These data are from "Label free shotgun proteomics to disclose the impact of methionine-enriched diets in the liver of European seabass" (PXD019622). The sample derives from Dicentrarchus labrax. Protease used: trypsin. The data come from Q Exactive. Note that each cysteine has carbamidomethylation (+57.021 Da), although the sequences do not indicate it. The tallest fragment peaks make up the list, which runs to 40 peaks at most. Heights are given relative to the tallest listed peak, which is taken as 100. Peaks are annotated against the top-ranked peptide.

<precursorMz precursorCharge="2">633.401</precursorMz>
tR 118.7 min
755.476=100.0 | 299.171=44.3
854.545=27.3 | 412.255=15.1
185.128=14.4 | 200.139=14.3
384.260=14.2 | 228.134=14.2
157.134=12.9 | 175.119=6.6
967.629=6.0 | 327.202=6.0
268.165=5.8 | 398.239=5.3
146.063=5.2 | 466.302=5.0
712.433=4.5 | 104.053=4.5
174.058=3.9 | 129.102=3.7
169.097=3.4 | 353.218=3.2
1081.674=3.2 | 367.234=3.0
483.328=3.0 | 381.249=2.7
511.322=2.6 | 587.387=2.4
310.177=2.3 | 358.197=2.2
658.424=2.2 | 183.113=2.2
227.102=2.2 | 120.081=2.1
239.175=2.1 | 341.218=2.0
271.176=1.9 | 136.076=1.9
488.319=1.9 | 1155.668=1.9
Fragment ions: {"y_1 +R": 175.119, "y_4 +ISL": 488.319, "y_5 +V": 587.387, "y_6 +A": 658.424, "y_7 +P": 755.476, "y_8 +V": 854.545, "y_9 +I": 967.629, "y_10 +N": 1081.674, "b_2 +AL": 185.128, "b_3 +N": 299.171, "b_4 +I": 412.255, "b_5 +V": 511.322, "a_2": 157.134, "a_3": 271.176, "a_4": 384.260, "a_5": 483.328, "int. PA": 169.097, "int. LN-CO": 200.139, "int. LN": 228.134, "int. VPA": 268.165, "int. NIV": 327.202, "int. LNI": 341.218, "int. VPAV": 367.234, "int. IVPA": 381.249}
Possible sequences: {"ALNIVPAVISLR": 0.99}
Theoretical neutral mass: 1264.7867 Da | Explained intensity: 86% | Bonds covered: 8 of 11 | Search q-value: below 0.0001 | Protein match: Collagen type VI alpha 6 chain (LOC127362986, A0A8P4G331) | Species: Dicentrarchus labrax